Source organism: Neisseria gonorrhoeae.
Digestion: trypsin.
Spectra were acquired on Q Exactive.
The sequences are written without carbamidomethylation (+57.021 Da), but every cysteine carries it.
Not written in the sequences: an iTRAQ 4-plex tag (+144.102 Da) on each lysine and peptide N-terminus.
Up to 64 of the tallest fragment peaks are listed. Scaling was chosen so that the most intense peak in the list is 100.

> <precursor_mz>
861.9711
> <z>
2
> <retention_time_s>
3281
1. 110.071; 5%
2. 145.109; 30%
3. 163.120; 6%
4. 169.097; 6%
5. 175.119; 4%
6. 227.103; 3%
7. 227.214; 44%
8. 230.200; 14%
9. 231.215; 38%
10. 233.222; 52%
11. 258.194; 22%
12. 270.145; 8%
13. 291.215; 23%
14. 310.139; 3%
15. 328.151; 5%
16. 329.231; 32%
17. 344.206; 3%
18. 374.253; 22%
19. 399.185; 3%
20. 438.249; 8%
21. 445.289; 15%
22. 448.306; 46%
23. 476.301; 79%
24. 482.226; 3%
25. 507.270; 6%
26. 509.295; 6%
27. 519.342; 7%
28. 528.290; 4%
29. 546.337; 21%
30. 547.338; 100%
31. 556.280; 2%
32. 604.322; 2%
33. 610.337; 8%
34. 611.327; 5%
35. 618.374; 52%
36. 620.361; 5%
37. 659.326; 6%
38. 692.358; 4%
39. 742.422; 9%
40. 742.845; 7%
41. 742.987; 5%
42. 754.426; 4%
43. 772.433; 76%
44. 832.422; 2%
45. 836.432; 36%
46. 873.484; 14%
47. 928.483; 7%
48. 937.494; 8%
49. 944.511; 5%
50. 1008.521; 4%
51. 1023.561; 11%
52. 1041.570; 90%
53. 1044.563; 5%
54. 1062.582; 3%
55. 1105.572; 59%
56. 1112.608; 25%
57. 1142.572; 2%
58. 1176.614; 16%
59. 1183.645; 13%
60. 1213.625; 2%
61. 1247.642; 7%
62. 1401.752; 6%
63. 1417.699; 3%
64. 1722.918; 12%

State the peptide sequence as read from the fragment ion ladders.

The neutral mass of the precursor (m/z 861.9711, 2+) is 1721.928 Da.

y series (read from the C-terminus; start 19.018, water plus a proton):
y1 291.215: +272.197 = K(+144.10)
y2 438.249: +147.034 = M(+15.99)
y3 509.295: +71.046 = A
y4 610.337: +101.042 = T
y6 836.432: +226.095 = a gap that could be E + P
y8 1008.521: +172.089 = a gap that could be A + T
y9 1105.572: +97.051 = P
y10 1176.614: +71.042 = A
y11 1247.642: +71.028 = A
Between the last y ion and the whole peptide (MH+): 475.29 = a gap (residues unknown)

b-ion series, N-terminus onward, starting at 1.007 (a proton):
b1 258.194: +257.187 = L/I with the terminal +144.10
b2 329.231: +71.037 = A
b3 476.301: +147.070 = F
b4 547.338: +71.037 = A
b5 618.374: +71.036 = A

Combined: LAFAAP[172.089][226.095]TAM[Oxidation]K. These steps give only the mass of each gap. I and L are not distinguished.

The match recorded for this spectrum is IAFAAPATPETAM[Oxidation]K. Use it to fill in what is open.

Gap 172.089 -> AT (172.085)
Gap 226.095 -> PE (226.095)
Its calculated mass is 1721.927 Da, and the precursor gives 1721.928.

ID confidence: secure
Ions assigned:
| m/z | ion |
|---|---|
| 145.109 | intact tag |
| 169.097 | internal AP |
| 227.103 | internal PE |
| 230.200 | a1 |
| 258.194 | b1 |
| 270.145 | internal PAT |
| 291.215 | y1 |
| 310.139 | internal TPE-H2O |
| 328.151 | internal TPE |
| 329.231 | b2 |
| 374.253 | y2-CH4SO |
| 399.185 | internal ATPE |
| 438.249 | y2 |
| 445.289 | y3-CH4SO |
| 448.306 | a3 |
| 476.301 | b3 |
| 509.295 | y3 |
| 519.342 | a4 |
| 546.337 | y4-CH4SO |
| 547.338 | b4 |
| 610.337 | y4 |
| 618.374 | b5 |
| 772.433 | y6-CH4SO |
| 836.432 | y6 |
| 873.484 | y7-CH4SO |
| 1008.521 | y8 |
| 1041.570 | y9-CH4SO |
| 1105.572 | y9 |
| 1112.608 | y10-CH4SO |
| 1176.614 | y10 |
| 1183.645 | y11-CH4SO |
| 1247.642 | y11 |
| 1401.752 | y13-CH4SO |